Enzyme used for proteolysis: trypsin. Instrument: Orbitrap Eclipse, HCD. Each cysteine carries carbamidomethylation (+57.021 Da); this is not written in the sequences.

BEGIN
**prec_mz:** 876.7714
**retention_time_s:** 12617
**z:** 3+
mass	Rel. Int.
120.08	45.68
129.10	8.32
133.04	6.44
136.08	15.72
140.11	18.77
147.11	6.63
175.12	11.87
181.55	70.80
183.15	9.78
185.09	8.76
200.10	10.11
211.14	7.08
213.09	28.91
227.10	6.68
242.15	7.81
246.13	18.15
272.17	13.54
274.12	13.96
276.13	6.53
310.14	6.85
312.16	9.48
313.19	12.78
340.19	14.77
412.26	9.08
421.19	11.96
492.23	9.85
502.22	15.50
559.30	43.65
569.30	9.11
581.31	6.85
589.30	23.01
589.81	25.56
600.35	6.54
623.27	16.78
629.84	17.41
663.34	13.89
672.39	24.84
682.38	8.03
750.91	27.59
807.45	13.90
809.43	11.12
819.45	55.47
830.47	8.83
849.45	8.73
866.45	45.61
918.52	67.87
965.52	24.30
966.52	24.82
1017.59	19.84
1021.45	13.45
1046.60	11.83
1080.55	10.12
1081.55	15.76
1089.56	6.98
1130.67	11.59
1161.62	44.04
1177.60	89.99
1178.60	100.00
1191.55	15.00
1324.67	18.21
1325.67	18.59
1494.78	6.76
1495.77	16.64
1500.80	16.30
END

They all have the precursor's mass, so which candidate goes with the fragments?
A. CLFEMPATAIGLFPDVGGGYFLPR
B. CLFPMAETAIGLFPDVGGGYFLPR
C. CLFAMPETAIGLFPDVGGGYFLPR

Choose C, CLFAMPETAIGLFPDVGGGYFLPR.

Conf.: confident, 99%
Peak assignments:
mz,ion
120.08,imm. F
133.04,a1
136.08,imm. Y
175.12,y1
242.15,int AIG
246.13,a2
272.17,y2
274.12,b2
312.16,int PDV
421.19,b3
492.23,b4
569.30,int PETAIG
589.30,y11^2+
589.81,y11^2+ isotope
623.27,b5
809.43,y7
866.45,y8
965.52,y9
966.52,y9 isotope
1021.45,b9
1080.55,y10
1177.60,y11
1178.60,y11 isotope
1191.55,b11
1324.67,y12
1325.67,y12 isotope
1494.78,y14